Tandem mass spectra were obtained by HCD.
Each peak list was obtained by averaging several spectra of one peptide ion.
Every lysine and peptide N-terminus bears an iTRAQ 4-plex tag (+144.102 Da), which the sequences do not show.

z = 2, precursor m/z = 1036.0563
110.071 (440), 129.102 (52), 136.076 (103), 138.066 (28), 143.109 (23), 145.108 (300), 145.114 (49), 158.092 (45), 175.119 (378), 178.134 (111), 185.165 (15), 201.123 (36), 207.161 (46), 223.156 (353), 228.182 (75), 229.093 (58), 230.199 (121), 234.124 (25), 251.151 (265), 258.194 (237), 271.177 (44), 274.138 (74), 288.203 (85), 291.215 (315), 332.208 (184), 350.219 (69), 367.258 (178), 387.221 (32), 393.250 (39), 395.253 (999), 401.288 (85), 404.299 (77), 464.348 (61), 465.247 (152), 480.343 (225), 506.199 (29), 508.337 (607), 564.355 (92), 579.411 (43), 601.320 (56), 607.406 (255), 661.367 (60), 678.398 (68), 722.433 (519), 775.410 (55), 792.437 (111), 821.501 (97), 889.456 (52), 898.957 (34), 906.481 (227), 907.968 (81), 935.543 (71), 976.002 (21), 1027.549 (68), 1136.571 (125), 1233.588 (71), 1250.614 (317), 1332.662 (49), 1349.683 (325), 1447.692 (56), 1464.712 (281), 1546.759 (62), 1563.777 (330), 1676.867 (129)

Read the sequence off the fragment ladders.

Precursor neutral mass is 2070.098 Da (m/z 1036.0563, charge state 2+).

Reading the y ions from the C-terminus, with water plus a proton (19.018) as the start:
y1 175.119: +156.101 = R
y2 288.203: +113.084 = L/I
y3 401.288: +113.085 = L/I
y4 564.355: +163.067 = Y
y5 678.398: +114.043 = N
y6 792.437: +114.039 = N
y7 906.481: +114.044 = N
y9 1136.571: +230.090 = possibly E + T, or M + V (order not shown)
y10 1250.614: +114.043 = N
y11 1349.683: +99.069 = V
y12 1464.712: +115.029 = D
y13 1563.777: +99.065 = V
y14 1676.867: +113.090 = L/I
From the last y ion to the whole peptide (MH+): 394.24 = possibly H + L/I, after taking off the terminal +144.10 (order not shown)

In the b series, reading runs from the N-terminus and begins at a proton (1.007):
b1 258.194: +257.187 = L/I with the terminal +144.10
b2 395.253: +137.059 = H
b3 508.337: +113.084 = L/I
b4 607.406: +99.069 = V
b5 722.433: +115.027 = D
b6 821.501: +99.068 = V
b7 935.543: +114.042 = N

These steps get as far as LHLVDVN[230.090 Da]NNNYLLR, leaving the gaps open. Each L may be isoleucine.

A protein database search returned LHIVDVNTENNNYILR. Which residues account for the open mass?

The gap of 230.090 is TE, calculated 230.090.
Calculated mass 2070.098 Da; observed 2070.098 Da.

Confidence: 99%
Matched peaks: {"110.07": "imm H", "136.08": "imm Y", "145.11": "cleaved tag", "158.09": "y1-NH3", "175.12": "y1", "223.16": "int HI-CO", "229.09": "int NN", "230.20": "a1", "251.15": "int HI", "258.19": "b1", "271.18": "y2-NH3", "288.20": "y2", "350.22": "int HIV", "367.26": "a2", "395.25": "b2", "401.29": "y3", "465.25": "int HIVD", "480.34": "a3", "506.20": "int NNNY", "508.34": "b3", "564.36": "y4", "579.41": "a4", "607.41": "b4", "661.37": "y5-NH3", "678.40": "y5", "722.43": "b5", "775.41": "y6-NH3", "792.44": "y6", "821.50": "b6", "889.46": "y7-NH3", "898.96": "y15-NH3++", "906.48": "y7", "935.54": "b7", "1027.55": "prec-NH3++", "1136.57": "y9", "1233.59": "y10-NH3", "1250.61": "y10", "1332.66": "y11-NH3", "1349.68": "y11", "1447.69": "y12-NH3", "1464.71": "y12", "1546.76": "y13-NH3", "1563.78": "y13", "1676.87": "y14"}